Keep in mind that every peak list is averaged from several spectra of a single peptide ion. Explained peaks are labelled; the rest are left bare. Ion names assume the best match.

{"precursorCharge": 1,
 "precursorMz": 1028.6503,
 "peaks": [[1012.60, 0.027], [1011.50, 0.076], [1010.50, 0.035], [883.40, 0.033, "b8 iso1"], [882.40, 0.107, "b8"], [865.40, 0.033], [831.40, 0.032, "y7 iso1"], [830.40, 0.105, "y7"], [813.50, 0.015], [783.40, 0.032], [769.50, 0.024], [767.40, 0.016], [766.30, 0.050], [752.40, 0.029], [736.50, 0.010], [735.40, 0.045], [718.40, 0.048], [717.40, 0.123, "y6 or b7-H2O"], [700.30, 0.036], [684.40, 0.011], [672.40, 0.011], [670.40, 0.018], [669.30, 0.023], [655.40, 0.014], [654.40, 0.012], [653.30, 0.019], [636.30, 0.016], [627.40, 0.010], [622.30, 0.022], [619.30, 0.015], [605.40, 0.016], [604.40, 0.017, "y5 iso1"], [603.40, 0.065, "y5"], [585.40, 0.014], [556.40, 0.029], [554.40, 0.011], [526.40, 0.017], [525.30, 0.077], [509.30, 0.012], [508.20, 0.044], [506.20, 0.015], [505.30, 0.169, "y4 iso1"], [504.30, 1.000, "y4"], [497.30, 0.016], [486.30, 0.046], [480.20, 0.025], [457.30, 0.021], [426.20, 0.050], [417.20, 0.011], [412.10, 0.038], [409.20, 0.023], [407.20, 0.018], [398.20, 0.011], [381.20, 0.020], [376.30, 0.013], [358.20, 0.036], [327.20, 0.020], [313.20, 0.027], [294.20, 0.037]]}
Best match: VVINVPIFK
Certainty: secure
Elemental formula: C51H85N11O11 | Calculated monoisotopic mass: 1027.6430 Da | Protein match: Glutamate--cysteine ligase catalytic subunit (Gclc, P19468) | Protein positions: 201-209 | Organism: Rattus norvegicus | Stretches of unproven order: I3-N4, P6-F8

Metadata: Sample organism: Rattus norvegicus. Fragmentation: CID. Fragment masses are of low resolution, good to about 0.5 m/z.